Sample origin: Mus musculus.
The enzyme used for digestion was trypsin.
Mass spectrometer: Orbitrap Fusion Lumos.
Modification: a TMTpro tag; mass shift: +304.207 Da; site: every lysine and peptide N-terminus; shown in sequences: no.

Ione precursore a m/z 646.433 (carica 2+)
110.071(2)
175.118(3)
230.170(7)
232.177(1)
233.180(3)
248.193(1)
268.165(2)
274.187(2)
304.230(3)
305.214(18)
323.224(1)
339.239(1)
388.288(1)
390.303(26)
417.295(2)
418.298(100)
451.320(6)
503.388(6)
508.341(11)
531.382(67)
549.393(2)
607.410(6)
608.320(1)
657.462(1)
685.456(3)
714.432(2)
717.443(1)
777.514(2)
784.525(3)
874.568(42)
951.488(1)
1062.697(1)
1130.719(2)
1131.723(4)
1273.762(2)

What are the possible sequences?
IPGLVGK
Posterior probability: 95%

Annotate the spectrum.
  451.320 y1
  508.341 y2
  607.410 y3
  777.514 y5
  874.568 y6
  418.298 b1
  685.456 b4
  784.525 b5
  390.303 a1
  657.462 a4
  268.165 internal PGL
  305.214 cleaved tag